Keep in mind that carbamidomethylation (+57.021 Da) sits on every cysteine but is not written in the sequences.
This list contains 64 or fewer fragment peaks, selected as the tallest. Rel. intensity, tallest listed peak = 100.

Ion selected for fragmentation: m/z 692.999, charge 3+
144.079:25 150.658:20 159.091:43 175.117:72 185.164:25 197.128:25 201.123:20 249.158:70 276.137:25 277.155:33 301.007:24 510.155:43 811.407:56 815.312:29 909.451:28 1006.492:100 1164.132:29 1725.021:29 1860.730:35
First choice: YLMKPM(ox)YQPFDNSWLK (prob. 35%); or YLM(ox)KPMYQPFDNSWLK (prob. 25%)
The peaks do not settle the modification site.
Observed mass: 2075.975 Da
Assigned peaks, assuming the first:
mz,ion
159.091,W immonium
249.158,a2
277.155,b2
909.451,y7
1006.492,y8

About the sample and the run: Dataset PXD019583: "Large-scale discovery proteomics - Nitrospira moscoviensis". Organism: Nitrospira moscoviensis. Sample details: run type: fraction series; strain: M-1; genome: NZ_CP011801.1; material: cells; medium: NOB mineral salts medium with nitrite; setting: membrane bioreactor, steady state; extract: soluble protein fraction, high pH reversed-phase fractionated; fraction: high pH fraction 7. The protease used was trypsin. Instrument = Q Exactive.